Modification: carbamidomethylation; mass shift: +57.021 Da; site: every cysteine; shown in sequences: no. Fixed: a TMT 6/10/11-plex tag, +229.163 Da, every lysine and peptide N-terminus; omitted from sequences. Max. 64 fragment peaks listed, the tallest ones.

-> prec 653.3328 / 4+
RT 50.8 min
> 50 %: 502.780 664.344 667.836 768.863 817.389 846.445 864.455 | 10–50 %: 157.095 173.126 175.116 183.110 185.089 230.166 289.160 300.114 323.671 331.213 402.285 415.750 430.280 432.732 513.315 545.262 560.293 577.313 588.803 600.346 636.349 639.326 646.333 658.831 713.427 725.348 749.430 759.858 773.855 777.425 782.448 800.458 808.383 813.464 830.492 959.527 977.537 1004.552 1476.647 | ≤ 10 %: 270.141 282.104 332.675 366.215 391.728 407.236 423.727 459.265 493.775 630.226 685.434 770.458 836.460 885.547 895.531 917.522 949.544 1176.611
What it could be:
#1 TVM(+15.99)SLSLPSDGTGDSSPGSGKR, probability 99%
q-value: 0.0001
Protein's organism: Mus musculus
Measured neutral mass: 2609.302 Da
Ion assignments: 157.095 -> int. PS-CO, 175.116 -> y1, 185.089 -> int. PS, 230.166 -> intact tag, 282.104 -> int. PSD-H2O, 300.114 -> int. PSD, 331.213 -> b1, 402.285 -> a2, 407.236 -> y6-NH3^2+, 415.750 -> y6^2+, 430.280 -> b2, 459.265 -> y7^2+, 493.775 -> y8-H2O^2+, 502.780 -> y8^2+, 513.315 -> b3-CH4SO, 545.262 -> y15^3+, 560.293 -> y9^2+, 577.313 -> b3, 588.803 -> y10^2+, 600.346 -> b4-CH4SO, 636.349 -> a4, 639.326 -> y11^2+, 646.333 -> b4-H2O, 658.831 -> y12-H2O^2+, 664.344 -> b4, 667.836 -> y12^2+, 713.427 -> b5-CH4SO, 725.348 -> y13^2+, 749.430 -> a5, 759.858 -> y14-H2O^2+, 768.863 -> y14^2+, 777.425 -> b5, 800.458 -> b6-CH4SO, 808.383 -> y15-H2O^2+, 813.464 -> y6-NH3, 817.389 -> y15^2+, 830.492 -> y6, 836.460 -> a6, 846.445 -> b6-H2O, 864.455 -> b6, 917.522 -> y7, 949.544 -> a7, 959.527 -> b7-H2O, 977.537 -> b7, 1004.552 -> y8

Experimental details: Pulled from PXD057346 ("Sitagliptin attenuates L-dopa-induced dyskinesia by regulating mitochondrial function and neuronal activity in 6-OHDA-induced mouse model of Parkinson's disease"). The sample derives from Mus musculus. Recorded for this sample: run type: fraction series; material: striatum; mixed conditions: vehicle + L-dopa and sitagliptin + L-dopa; fraction: fraction 01. Proteolysis: trypsin. Instrument: Orbitrap Exploris 240 (fragmentation by HCD).